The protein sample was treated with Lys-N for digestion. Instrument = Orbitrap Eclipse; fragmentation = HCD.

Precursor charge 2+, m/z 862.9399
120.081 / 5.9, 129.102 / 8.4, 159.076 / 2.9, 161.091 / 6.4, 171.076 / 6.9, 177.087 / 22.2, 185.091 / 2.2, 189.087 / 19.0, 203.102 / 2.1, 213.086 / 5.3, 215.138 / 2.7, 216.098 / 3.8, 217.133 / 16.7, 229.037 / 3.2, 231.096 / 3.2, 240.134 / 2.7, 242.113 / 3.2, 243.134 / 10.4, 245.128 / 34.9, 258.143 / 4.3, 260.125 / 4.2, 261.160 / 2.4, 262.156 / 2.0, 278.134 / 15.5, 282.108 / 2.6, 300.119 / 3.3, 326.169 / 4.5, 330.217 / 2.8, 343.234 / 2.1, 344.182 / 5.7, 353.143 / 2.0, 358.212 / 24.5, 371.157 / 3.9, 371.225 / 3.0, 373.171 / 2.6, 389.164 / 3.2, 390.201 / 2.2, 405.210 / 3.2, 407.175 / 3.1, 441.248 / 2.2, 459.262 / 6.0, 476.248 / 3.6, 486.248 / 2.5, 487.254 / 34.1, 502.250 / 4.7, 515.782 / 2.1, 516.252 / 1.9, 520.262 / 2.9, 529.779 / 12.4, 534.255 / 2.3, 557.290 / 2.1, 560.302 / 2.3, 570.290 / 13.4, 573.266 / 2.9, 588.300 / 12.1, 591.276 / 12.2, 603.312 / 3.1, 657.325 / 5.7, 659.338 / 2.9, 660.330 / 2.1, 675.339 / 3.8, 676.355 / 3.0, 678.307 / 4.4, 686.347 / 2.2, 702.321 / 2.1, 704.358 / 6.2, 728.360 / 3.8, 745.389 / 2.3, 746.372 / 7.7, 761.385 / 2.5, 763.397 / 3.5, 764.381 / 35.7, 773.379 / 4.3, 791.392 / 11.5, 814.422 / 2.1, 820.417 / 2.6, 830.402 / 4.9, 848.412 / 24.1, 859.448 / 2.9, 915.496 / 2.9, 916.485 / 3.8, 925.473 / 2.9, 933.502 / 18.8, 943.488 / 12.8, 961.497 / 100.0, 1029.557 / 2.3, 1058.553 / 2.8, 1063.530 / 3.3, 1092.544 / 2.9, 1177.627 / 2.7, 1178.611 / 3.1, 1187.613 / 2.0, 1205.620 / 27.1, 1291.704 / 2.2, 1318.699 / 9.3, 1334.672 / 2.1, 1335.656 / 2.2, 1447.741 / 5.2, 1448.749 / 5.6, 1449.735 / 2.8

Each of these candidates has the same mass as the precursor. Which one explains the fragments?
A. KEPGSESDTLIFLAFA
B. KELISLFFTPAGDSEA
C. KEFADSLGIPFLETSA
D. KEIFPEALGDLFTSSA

It is C, KEFADSLGIPFLETSA. Ion matches (b and y): 1 for A, 2 for B, 19 for C and 3 for D.

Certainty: confident
Fragment ions: 177.09 y2 +SA, 278.13 y3 +T, 407.18 y4 +E, 520.26 y5 +L, 764.38 y7 +PF, 258.14 b2 +KE, 405.21 b3 +F, 476.25 b4 +A, 591.28 b5 +D, 678.31 b6 +S, 791.39 b7 +L, 848.41 b8 +G, 961.50 b9 +I, 1058.55 b10 +P, 529.78 b10++, 1205.62 b11 +F, 603.31 b11++, 1318.70 b12 +L, 1447.74 b13 +E, 159.08 y2-H2O, 260.13 y3-H2O, 389.16 y4-H2O, 502.25 y5-H2O, 746.37 y7-H2O, 859.45 y8-H2O, 916.49 y9-H2O, 1029.56 y10-H2O, 1449.74 y14-H2O, 240.13 b2-H2O, 573.27 b5-H2O, 773.38 b7-H2O, 830.40 b8-H2O, 943.49 b9-H2O, 1187.61 b11-H2O, 763.40 a7, 820.42 a8, 933.50 a9, 1177.63 a11, 161.09 int TS-CO, 171.08 int TS-H2O, 189.09 int TS, 203.10 int ET-CO, 213.09 int ET-H2O, 215.14 int LE-CO, 217.13 int PF-CO, 231.10 int ET, 243.13 int LE, 245.13 int PF, 261.16 int FL, 326.17 int LET-H2O, 344.18 int LET, 358.21 int IPF, 373.17 int DSLG, 390.20 int FLE, 487.25 int PFLE, 588.30 int PFLET, 120.08 immonium F, 1448.75 b13 isotope